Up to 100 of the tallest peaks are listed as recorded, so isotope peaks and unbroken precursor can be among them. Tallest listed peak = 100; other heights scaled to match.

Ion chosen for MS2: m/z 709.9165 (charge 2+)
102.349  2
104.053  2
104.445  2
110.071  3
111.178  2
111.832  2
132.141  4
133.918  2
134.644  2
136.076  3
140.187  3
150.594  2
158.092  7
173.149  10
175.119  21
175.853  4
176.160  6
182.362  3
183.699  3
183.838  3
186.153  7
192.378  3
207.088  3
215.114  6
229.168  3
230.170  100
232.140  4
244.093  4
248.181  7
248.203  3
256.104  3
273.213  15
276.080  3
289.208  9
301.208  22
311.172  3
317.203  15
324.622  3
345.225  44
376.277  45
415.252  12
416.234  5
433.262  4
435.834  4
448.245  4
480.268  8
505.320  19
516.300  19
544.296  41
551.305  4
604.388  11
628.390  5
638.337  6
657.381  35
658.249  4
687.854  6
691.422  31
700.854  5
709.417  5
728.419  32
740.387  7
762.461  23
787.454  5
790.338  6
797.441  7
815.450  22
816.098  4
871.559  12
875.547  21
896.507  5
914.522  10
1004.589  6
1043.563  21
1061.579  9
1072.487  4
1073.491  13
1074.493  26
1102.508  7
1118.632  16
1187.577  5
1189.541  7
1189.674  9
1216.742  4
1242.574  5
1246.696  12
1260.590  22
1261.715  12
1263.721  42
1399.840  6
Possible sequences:
#1 [TMT6plex]-ANELASVEK[TMT6plex]	99%
Modifications: a TMT 6/10/11-plex tag on the N-terminus and a TMT 6/10/11-plex tag on K9
Calculated mass: 1417.8182 Da
Bonds covered: 8 of 8
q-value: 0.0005
From protein: SMCR8-C9orf72 complex subunit (SMCR8, A0A8C0R9I0)
Location: 233-241
Organism: Canis lupus
Neutral mass: 1417.818 Da
Fragment ions: 376.277 [y(1) +K[TMT6plex]], 505.320 [y(2) +E], 604.388 [y(3) +V], 691.422 [y(4) +S], 762.461 [y(5) +A], 875.547 [y(6) +L], 1004.589 [y(7) +E], 1118.632 [y(8) +N], 301.208 [b(1) +[TMT6plex]-A], 415.252 [b(2) +N], 544.296 [b(3) +E], 657.381 [b(4) +L], 728.419 [b(5) +A], 815.450 [b(6) +S], 914.522 [b(7) +V], 1043.563 [b(8) +E], 551.305 [y(8)-NH3++], 797.441 [b(6)-H2O], 896.507 [b(7)-H2O], 273.213 [a(1)], 516.300 [a(3)], 787.454 [a(6)], 244.093 [internal-NE], 230.170 [cleaved tag]

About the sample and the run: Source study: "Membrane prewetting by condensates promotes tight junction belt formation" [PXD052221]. The sample comes from Canis lupus familiaris. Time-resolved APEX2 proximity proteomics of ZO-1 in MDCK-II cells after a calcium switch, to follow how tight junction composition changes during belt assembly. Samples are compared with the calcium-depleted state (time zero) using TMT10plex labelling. Sample details: strain: MDCK-II. enzyme=trypsin. The instrument used was Orbitrap Fusion Lumos.